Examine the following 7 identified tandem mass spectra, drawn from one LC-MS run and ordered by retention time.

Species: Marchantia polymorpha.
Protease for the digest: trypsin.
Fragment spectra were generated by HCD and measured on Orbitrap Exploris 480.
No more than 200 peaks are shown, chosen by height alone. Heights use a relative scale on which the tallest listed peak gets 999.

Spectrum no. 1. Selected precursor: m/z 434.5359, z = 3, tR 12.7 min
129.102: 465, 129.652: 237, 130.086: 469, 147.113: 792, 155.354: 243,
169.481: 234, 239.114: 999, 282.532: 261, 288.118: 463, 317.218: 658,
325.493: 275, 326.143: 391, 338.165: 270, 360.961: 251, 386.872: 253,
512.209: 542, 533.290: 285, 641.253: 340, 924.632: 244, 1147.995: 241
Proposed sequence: THSADEQSEAVK
How sure: 99%
Not ruled out: none found
Formula: C52H84N16O23; Error: -2.8 ppm
Ions assigned: 239.114 b2; 147.113 y1; 317.218 y3; 512.209 b5; 130.086 y1-NH3; 129.102 y1-H2O; 288.118 int. SEA; 326.143 b3; 641.253 b6; 533.290 y5

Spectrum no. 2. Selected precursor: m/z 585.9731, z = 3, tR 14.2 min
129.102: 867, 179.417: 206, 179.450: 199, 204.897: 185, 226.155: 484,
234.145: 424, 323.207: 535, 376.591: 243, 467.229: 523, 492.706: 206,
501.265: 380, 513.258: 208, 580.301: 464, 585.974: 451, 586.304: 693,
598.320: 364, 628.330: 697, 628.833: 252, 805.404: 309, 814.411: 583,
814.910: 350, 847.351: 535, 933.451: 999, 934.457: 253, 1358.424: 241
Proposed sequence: KGVSEPPKPSKEEESK
How sure: 90%
Not ruled out: none found
Formula: C75H126N20O28; Error: -4.3 ppm; From protein: SRP54-type proteins GTP-binding domain-containing protein (AXG93_2374s1200, A0A176WI44)
Ions assigned: 933.451 y8; 129.102 y1-H2O; 628.330 y11++; 586.304 parent+++ 13C; 814.411 y15++; 323.207 int. PPK; 467.229 y8++; 226.155 int. PK; 580.301 parent-NH3+++; 585.974 parent+++; 234.145 y2; 501.265 b5; 598.320 b6; 814.910 y15++ 13C; 805.404 b15++; 934.457 y8 13C; 628.833 y11++ 13C

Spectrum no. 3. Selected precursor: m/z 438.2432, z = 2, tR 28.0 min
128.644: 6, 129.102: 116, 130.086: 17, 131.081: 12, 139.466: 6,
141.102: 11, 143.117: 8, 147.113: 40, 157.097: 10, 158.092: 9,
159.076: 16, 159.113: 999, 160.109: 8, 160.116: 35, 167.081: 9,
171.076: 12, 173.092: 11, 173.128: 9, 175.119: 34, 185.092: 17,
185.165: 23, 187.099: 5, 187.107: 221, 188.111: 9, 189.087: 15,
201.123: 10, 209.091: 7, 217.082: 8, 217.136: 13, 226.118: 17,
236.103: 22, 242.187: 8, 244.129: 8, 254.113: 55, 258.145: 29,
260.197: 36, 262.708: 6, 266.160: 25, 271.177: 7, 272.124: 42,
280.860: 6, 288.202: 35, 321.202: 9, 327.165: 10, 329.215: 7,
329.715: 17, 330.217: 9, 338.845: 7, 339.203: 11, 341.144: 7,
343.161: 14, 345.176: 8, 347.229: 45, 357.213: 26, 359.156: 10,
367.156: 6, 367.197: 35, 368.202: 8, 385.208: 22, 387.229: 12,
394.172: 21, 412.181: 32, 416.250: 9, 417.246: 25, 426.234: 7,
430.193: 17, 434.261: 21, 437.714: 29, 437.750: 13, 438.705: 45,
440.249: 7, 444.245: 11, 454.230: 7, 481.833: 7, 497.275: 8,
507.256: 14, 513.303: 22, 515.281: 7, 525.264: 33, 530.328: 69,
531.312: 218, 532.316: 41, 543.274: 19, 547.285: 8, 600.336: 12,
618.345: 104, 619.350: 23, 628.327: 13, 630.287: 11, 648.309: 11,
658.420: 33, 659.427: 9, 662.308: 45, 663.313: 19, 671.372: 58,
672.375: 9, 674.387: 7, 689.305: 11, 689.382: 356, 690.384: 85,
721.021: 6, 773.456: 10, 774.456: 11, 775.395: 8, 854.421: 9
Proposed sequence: SVASPSSIK
How sure: 99%
Not ruled out: none found
Formula: C37H66N10O14; Error: -4.7 ppm
Ions assigned: 159.113 a2; 689.382 y7; 187.107 b2; 531.312 y5; 129.102 y1-H2O; 618.345 y6; 690.384 y7 13C; 671.372 y7-H2O; 254.113 int. SPS-H2O; 347.229 y3; 272.124 int. SPS; 532.316 y5 13C; 147.113 y1; 260.197 y2; 160.116 a2 13C; 258.145 b3; 266.160 y5++; 619.350 y6 13C; 385.208 int. PSSI; 513.303 y5-H2O; 434.261 y4; 130.086 y1-NH3; 185.092 int. SP; 159.076 int. AS; 343.161 int. ASPS; 600.336 y6-H2O; 131.081 int. AS-CO; 157.097 int. SP-CO; 327.165 b4-H2O; 359.156 int. SPSS; 201.123 int. SI; 416.250 y4-H2O; 188.111 b2 13C; 167.081 int. SP-H2O; 173.128 int. SI-CO; 672.375 y7-H2O 13C; 242.187 y2-H2O; 345.176 b4; 329.215 y3-H2O

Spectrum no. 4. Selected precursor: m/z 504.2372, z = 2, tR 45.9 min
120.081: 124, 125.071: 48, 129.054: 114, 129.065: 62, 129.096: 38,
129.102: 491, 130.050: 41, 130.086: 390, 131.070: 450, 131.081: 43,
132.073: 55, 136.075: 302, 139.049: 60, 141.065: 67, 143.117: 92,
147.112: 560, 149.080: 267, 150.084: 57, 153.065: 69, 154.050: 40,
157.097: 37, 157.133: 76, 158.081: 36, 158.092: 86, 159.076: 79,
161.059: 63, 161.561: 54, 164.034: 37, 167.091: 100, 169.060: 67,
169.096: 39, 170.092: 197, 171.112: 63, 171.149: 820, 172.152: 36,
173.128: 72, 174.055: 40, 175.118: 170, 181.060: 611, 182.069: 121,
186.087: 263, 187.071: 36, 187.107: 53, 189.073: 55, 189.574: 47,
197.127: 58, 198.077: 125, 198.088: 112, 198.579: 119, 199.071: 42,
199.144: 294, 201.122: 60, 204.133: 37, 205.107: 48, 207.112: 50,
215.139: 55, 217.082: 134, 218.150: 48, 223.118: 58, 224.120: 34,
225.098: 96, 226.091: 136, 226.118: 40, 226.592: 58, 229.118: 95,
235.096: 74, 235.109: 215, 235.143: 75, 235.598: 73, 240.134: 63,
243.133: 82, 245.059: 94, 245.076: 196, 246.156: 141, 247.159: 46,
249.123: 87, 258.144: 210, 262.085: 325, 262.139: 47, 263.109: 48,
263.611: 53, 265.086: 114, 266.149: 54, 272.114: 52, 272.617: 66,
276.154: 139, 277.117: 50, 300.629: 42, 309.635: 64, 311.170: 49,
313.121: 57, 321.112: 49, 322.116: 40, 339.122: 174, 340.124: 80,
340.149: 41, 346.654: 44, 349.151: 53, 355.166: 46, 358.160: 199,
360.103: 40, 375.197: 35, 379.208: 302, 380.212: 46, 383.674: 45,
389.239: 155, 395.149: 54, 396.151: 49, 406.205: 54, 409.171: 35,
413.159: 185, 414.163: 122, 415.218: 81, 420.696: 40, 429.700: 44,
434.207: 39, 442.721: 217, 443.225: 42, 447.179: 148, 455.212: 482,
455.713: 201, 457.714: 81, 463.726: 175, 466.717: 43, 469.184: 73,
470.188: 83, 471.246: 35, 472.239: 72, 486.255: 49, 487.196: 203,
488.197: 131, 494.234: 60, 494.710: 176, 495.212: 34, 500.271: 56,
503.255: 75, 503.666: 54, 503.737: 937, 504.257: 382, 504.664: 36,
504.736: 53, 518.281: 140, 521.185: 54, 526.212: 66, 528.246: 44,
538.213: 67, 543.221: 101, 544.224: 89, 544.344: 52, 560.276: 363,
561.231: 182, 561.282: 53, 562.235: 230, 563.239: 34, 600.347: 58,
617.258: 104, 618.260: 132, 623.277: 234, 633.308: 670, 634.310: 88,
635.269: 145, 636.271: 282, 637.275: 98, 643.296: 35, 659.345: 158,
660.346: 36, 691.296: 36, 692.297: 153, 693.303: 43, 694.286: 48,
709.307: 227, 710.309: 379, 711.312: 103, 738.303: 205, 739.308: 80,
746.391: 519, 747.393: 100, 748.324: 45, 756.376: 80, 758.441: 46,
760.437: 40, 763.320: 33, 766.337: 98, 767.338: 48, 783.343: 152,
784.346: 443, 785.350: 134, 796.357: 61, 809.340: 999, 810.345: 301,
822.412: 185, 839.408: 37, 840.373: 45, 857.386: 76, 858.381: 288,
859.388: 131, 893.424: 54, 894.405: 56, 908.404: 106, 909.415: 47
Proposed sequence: NM(+15.99)IDELEK
How sure: 99%
Not ruled out: none found
Formula: C41H70N10O17S; Error: -4.2 ppm
Ions assigned: 633.308 y5; 147.112 y1; 746.391 y6; 129.102 y1-H2O; 130.086 y1-NH3; 262.085 b2; 258.144 y2-H2O; 389.239 y3; 518.281 y4; 276.154 y2; 198.088 b2-CH4SO; 747.393 y6 13C; 245.059 b2-NH3; 634.310 y5 13C; 472.239 parent-CH4SO++; 500.271 y4-H2O; 893.424 y7; 311.170 b3-CH4SO

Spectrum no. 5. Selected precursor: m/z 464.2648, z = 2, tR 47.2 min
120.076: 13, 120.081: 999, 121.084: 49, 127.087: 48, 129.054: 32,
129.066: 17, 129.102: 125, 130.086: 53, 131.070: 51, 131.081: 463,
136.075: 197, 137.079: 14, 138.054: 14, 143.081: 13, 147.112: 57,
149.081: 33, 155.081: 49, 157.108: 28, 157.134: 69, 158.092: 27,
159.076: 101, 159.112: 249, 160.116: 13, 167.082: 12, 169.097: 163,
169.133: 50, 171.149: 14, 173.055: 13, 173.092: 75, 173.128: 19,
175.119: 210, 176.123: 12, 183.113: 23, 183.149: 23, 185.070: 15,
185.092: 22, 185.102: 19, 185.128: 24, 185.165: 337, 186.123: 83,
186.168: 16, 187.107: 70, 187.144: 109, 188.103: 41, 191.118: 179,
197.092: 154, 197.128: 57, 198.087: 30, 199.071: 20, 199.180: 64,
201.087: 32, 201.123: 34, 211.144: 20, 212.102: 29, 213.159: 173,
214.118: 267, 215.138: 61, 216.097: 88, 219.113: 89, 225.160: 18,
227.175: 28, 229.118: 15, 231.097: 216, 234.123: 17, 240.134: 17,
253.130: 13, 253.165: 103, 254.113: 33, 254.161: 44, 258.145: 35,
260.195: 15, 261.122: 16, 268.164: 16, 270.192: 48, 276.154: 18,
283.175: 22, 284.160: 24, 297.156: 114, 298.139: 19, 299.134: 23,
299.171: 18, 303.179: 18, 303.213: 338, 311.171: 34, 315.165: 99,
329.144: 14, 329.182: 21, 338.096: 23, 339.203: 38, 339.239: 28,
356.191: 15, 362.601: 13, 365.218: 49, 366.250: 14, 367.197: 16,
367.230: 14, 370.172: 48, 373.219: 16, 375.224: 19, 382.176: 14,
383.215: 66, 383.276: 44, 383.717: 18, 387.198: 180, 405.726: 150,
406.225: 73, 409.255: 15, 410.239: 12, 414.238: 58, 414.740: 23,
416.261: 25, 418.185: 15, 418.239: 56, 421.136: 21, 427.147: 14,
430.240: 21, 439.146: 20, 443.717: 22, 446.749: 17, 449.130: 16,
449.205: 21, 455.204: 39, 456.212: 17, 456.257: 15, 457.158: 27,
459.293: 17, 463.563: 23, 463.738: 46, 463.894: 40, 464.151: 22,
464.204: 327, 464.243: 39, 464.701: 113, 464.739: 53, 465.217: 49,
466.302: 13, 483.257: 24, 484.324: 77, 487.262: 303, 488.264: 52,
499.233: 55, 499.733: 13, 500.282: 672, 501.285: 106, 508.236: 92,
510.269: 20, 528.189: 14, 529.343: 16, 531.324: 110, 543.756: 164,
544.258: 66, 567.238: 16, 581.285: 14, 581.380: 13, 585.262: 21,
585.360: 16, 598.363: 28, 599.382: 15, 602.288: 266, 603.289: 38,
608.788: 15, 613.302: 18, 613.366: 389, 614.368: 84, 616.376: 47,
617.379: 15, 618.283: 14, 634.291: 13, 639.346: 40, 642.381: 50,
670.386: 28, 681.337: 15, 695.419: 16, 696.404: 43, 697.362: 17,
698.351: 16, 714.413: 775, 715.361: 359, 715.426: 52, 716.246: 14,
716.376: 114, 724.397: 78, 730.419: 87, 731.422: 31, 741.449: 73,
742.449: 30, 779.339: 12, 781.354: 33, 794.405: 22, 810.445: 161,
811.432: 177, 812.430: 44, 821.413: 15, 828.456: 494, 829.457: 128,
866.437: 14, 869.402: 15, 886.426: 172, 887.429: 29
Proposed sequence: VLLDGGPTR
How sure: 98%
Not ruled out: none found
Formula: C40H70N12O13; Error: -3.8 ppm
Ions assigned: 828.456 y8; 185.165 a2; 487.262 y5; 602.288 y6; 175.119 y1; 811.432 y8-NH3; 213.159 b2; 810.445 y8-H2O; 405.726 y8-H2O++; 829.457 y8 13C; 406.225 y8-H2O++ 13C; 488.264 y5 13C; 812.430 y8-NH3 13C; 603.289 y6 13C; 212.102 int. GGP; 157.108 y1-H2O; 158.092 y1-NH3; 430.240 y4; 585.262 y6-NH3; 697.362 y7-H2O; 698.351 y7-NH3; 186.168 a2 13C; 373.219 y3; 356.191 y3-NH3; 176.123 y1 13C

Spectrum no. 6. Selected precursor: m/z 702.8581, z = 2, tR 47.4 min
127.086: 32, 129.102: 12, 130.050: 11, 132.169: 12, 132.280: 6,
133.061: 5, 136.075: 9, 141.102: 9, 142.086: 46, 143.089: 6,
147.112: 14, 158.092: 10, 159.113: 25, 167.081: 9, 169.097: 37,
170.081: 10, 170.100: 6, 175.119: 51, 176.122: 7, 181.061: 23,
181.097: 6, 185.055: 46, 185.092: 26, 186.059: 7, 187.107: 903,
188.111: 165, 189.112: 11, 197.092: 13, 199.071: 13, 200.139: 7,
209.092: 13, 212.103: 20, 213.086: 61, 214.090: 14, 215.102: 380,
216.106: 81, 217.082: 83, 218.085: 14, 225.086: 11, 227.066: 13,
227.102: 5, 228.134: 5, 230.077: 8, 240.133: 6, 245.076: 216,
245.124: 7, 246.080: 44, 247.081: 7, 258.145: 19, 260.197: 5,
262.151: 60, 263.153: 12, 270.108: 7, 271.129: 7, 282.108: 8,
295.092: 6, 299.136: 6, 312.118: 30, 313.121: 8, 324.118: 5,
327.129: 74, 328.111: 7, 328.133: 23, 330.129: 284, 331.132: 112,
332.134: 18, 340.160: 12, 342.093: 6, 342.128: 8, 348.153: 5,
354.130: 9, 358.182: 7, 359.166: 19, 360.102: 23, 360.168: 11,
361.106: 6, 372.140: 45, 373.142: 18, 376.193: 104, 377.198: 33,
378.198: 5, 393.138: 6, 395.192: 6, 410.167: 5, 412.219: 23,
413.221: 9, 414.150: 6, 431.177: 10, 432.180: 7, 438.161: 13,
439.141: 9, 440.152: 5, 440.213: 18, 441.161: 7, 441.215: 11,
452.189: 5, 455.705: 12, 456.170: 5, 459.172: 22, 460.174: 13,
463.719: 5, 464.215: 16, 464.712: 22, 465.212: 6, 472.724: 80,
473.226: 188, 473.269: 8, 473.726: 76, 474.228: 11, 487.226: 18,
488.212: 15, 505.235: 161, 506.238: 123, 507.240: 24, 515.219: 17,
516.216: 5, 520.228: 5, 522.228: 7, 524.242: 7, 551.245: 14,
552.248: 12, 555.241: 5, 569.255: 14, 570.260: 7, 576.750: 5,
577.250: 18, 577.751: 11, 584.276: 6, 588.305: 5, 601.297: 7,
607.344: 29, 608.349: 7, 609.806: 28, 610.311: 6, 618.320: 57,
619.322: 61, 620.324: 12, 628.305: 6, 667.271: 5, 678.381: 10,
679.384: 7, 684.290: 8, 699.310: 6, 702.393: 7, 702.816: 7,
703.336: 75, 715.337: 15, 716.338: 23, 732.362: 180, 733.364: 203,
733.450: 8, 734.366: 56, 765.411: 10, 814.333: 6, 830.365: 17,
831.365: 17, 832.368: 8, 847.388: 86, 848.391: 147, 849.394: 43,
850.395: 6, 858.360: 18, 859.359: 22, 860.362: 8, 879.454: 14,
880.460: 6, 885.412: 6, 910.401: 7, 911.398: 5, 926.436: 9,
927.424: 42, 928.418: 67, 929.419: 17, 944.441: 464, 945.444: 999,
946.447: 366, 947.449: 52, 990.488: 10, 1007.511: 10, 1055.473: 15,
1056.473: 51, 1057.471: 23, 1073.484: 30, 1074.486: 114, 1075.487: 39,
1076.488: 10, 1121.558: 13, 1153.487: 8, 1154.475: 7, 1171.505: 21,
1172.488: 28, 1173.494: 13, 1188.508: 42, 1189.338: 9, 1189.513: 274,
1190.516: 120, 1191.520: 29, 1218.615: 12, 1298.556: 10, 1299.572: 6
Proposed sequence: SVPNQNSAPSYIK
How sure: 90%
Not ruled out: none found
Formula: C61H97N17O21; Error: -2.0 ppm
Ions assigned: 187.107 b2; 188.111 b2 13C; 169.097 b2-H2O; 607.344 y5; 609.806 y11++; 159.113 a2; 147.112 y1; 879.454 y8; 1121.558 y10; 129.102 y1-H2O; 1218.615 y11; 189.112 b2 13C2; 1007.511 y9; 990.488 y9-NH3; 765.411 y7; 678.381 y6; 136.075 immonium Y; 679.384 y6 13C; 601.297 y11-NH3++; 608.349 y5 13C; 610.311 y11++ 13C; 880.460 y8 13C; 170.100 b2-H2O 13C; 260.197 y2
Probably mixed in: DVDEPDNIENSR/2 at m/z 701.81, with 175.119 y1; 215.102 b2; 262.151 y2; 330.129 b3; 376.193 y3; 459.172 b4; 505.235 y4; 618.320 y5; 732.362 y6; 847.388 y7; 944.441 y8; 1073.484 y9; 1188.508 y10

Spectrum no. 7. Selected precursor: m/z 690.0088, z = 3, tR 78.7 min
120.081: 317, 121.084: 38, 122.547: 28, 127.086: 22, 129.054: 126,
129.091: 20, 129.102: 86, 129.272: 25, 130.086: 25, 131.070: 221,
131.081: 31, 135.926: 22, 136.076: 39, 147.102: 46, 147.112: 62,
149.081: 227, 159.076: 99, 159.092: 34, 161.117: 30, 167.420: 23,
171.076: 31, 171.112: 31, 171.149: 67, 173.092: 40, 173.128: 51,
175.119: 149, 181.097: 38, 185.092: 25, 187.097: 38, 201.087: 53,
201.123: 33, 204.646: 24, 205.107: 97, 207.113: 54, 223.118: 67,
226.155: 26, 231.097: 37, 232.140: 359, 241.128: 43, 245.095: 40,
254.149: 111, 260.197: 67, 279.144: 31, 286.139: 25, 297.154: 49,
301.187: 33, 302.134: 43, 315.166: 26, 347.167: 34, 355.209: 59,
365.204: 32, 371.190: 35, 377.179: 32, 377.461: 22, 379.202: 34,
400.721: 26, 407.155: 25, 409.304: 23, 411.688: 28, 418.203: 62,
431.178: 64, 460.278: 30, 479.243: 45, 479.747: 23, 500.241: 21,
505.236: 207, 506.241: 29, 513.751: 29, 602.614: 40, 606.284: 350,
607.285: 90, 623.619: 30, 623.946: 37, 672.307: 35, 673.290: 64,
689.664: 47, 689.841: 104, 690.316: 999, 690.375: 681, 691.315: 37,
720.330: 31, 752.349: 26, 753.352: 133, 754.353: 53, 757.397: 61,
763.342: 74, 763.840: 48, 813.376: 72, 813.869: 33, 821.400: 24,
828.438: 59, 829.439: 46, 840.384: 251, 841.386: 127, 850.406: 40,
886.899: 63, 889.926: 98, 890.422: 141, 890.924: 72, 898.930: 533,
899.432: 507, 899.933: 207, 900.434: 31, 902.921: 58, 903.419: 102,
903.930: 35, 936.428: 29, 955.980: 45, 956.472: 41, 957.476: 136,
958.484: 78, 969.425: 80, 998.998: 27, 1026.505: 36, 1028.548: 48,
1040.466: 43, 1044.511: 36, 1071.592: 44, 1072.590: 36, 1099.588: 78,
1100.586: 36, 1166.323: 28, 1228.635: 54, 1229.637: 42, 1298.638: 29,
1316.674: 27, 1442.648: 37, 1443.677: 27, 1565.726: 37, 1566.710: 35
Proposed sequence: ASLPTRPTGFAESFTSADGR
How sure: 99%
Not ruled out: none found
Formula: C89H138N26O31; Error: +1.2 ppm; From protein: non-specific serine/threonine protein kinase (AXG93_2528s1250, A0A176WNW1)
Ions assigned: 898.930 y17++; 899.432 y17++ 13C; 232.140 y2; 606.284 y6; 120.081 immonium F; 840.384 y8; 899.933 y17++ 13C2; 505.236 y5; 175.119 y1; 890.422 y17-NH3++; 753.352 y7; 841.386 y8 13C; 254.149 b3-H2O; 159.076 b2; 889.926 y17-H2O++; 607.285 y6 13C; 969.425 y9; 1099.588 b11; 890.924 y17-NH3++ 13C; 418.203 y4; 355.209 int. PTR; 1228.635 b12; 201.087 int. AE; 754.353 y7 13C; 173.128 int. SL-CO; 1028.548 b10; 1071.592 a11; 1040.466 y10; 1229.637 b12 13C; 173.092 int. AE-CO; 850.406 y16++; 121.084 immonium F 13C; 1442.648 y14; 1072.590 a11 13C; 1100.586 b11 13C; 347.167 y3; 201.123 int. SL; 377.179 y7++; 131.081 a2; 900.434 y17++ 13C3; 1298.638 b13-NH3; 506.241 y5 13C; 411.688 y8-H2O++